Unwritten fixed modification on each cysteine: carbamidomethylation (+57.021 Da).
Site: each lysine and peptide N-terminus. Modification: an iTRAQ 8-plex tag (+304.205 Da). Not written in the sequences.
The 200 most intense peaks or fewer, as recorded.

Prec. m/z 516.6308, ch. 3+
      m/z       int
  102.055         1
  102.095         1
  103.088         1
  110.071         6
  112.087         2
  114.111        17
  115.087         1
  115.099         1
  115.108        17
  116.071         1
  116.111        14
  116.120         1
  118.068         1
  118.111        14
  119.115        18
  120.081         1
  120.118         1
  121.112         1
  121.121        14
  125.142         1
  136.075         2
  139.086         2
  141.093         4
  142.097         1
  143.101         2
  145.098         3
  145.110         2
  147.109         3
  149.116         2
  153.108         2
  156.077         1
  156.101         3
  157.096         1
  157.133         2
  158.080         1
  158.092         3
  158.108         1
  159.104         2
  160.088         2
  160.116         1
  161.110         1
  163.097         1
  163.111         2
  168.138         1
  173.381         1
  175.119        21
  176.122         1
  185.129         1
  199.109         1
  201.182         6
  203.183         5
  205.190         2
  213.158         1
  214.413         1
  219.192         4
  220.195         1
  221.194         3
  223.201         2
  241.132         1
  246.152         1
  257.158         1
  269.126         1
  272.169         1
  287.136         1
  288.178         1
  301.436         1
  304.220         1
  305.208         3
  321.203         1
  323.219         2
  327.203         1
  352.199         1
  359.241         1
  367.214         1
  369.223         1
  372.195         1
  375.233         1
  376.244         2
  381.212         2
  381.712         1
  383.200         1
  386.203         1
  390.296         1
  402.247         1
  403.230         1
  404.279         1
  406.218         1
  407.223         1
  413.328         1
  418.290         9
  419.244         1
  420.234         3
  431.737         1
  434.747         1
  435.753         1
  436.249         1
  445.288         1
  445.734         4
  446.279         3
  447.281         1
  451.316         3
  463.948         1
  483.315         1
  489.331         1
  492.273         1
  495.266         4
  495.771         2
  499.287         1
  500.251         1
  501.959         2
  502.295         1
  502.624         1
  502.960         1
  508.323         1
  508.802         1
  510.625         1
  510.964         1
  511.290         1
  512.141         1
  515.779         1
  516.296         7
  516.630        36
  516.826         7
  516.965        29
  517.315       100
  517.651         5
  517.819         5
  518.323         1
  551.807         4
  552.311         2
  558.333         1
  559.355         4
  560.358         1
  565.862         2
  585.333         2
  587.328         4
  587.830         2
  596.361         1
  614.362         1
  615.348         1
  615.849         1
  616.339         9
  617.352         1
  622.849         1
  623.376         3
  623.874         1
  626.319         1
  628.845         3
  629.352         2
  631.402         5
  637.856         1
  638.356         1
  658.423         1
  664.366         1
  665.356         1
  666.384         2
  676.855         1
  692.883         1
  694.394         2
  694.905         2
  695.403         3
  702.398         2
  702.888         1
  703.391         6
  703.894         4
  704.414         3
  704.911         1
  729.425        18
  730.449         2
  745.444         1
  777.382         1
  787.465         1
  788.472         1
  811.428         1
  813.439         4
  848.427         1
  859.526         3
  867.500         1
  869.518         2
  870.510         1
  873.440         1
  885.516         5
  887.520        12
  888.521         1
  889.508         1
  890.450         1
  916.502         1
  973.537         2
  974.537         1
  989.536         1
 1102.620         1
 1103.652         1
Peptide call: NRGEEVLATVR (confident, 99%)
PTMs: only the fixed ones
Formula: C58[13C]7H114N21[15N]O21
Theoretical neutral mass: 1546.8734 Da
Precursor error: -1.8 ppm
Intensity explained: 40%
Cleavages seen: 9 of 10
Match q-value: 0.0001
Measured neutral mass: 1546.871 Da
Cleavage: one end was not made by the enzyme
Peaks accounted for: precursor^3+ 516.630, precursor^3+ M+1 516.965, y(1) 175.119, reporter 119.115, reporter 115.108, reporter 114.111, reporter 118.111, reporter 116.111, reporter 121.121, b(7)^2+ 551.807, y(5) 559.355, b(5)^2+ 445.734, b(8)^2+ 587.328, b(6)^2+ 495.266, b(9)-H2O^2+ 628.845, y(4) 446.279, y(1)-NH3 158.092, b(8)^2+ M+1 587.830, b(9)-H2O^2+ M+1 629.352, b(6)^2+ M+1 495.771, y(9) 973.537, b(7)^2+ M+1 552.311, R-NH3 immonium 112.087, b(4)^2+ 381.212, b(5)-NH3 873.440, y(6) 658.423, b(9)^2+ 637.856, E immonium 102.055, b(6) 989.536, y(5) M+1 560.358, b(2)^2+ 288.178, b(9)^2+ M+1 638.356, precursor-H2O^3+ 510.625, y(7) 787.465, y(3) 375.233, reporter 120.118, b(3)-H2O 614.362, reporter 121.112, y(8) 916.502, y(2)-NH3 257.158, precursor-H2O^3+ M+1 510.964, b(3)-NH3 615.348, y(7) M+1 788.472, y(6)-NH3^2+ 321.203, b(5) 890.450, y(1) M+1 176.122, b(2)-NH3 558.333, y(9) M+1 974.537, y(4) M+1 447.281, reporter 116.120, b(7) 1102.620, b(4)^2+ M+1 381.712

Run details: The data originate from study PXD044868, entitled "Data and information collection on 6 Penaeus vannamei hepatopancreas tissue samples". Sample species: Penaeus vannamei. Digestion protease: trypsin. These spectra were measured on Q Exactive HF.